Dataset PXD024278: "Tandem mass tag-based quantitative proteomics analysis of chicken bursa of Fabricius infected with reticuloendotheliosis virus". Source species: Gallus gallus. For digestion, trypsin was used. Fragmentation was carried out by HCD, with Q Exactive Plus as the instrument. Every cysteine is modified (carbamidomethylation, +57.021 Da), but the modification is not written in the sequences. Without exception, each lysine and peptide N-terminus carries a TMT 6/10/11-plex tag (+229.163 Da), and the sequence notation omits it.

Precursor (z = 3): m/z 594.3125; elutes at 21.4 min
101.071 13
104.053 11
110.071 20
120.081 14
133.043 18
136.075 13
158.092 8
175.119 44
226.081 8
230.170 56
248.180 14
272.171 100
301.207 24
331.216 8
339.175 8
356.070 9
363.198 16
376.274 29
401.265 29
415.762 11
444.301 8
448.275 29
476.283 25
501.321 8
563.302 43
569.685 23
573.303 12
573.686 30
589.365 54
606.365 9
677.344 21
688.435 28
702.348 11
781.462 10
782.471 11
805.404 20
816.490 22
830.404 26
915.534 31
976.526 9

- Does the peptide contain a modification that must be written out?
  Negative.

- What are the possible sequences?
  AFDNQCQVLITSR
Match confidence: 0.99

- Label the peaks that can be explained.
  175.119 = y1+, 363.198 = y3+, 476.283 = y4+, 589.365 = y5+, 688.435 = y6+, 816.490 = y7+, 976.526 = y8+, 301.207 = b1+, 448.275 = b2+, 563.302 = b3+, 677.344 = b4+, 805.404 = b5+, 158.092 = y1-NH3+, 101.071 = Imm-Q, 120.081 = Imm-F, 133.043 = Imm-C(cam), 230.170 = whole tag

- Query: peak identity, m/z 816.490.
  It is y7+ at m/z 816.490: the last 7 residues (QVLITSR), charge 1+.

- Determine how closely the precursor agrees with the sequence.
  m/z (calc) = 594.3120; error = +0.9 ppm.